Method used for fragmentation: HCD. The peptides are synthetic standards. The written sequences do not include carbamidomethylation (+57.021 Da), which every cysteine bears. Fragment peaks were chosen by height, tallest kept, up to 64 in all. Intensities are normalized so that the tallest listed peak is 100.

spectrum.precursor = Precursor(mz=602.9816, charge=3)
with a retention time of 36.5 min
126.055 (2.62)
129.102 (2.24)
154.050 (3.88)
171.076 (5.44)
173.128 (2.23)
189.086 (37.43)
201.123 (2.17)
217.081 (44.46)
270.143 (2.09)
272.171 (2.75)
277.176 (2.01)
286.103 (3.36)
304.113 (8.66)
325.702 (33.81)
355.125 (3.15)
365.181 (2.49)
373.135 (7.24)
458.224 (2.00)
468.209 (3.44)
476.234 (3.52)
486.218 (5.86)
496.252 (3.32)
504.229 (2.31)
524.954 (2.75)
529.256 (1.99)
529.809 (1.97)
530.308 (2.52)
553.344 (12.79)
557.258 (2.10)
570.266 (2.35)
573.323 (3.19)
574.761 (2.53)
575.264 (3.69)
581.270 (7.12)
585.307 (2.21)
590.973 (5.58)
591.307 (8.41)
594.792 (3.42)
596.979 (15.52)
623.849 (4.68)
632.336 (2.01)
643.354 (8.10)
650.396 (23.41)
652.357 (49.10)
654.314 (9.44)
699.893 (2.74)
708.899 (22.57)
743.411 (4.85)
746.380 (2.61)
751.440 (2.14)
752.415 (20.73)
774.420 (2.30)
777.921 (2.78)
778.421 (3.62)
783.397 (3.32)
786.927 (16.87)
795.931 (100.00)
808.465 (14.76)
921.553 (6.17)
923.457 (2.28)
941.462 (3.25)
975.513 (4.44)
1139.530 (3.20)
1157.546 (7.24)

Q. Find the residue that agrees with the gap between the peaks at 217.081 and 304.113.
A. Observed difference: 87.032. Matching residue: serine (S). Residue mass: 87.032.

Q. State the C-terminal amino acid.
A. Arginine (R)

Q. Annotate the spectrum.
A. y_2 +PR at 272.171; y_5 +PAL at 553.344; y_5(2+) at 277.176; y_6 +P at 650.396; y_6(2+) at 325.702; y_7 +T at 751.440; y_8 +G at 808.465; y_9 +L at 921.553; y_10(2+) +H at 529.809; y_11(2+) +S at 573.323; y_12(2+) +T at 623.849; y_13(2+) +G at 652.357; y_14(2+) +L at 708.899; y_15(2+) +S at 752.415; y_16(2+) +S at 795.931; b_2 +SE at 217.081; b_3 +S at 304.113; b_5 +SL at 504.229; b_12 at 1157.546; y_13-18(2+) at 643.354; y_14-18(2+) at 699.893; y_15-18(2+) at 743.411; y_16-18(2+) at 786.927; b_3-18 at 286.103; b_4-18 at 373.135; b_5-18 at 486.218; b_12-18 at 1139.530; b_12-18(2+) at 570.266; a_2 at 189.086; a_5 at 476.234; precursor-18(3+) at 596.979; SL-28 internal at 173.128; SL internal at 201.123; y_10(2+) M+1 at 530.308

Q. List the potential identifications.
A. {"SESSLGTSHLGTPPALPR": "firm"}

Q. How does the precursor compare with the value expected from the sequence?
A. m/z calculated: 602.9830. Resulting error: -2.3 ppm.

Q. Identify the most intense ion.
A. m/z 795.931 is y_16(2+): the last 16 residues (SSLGTSHLGTPPALPR), charge 2+.

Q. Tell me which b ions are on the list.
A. b2, b3, b5 and b12.

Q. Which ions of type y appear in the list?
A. y2, y5, y6, y7, y8, y9, y10, y11, y12, y13, y14, y15 and y16.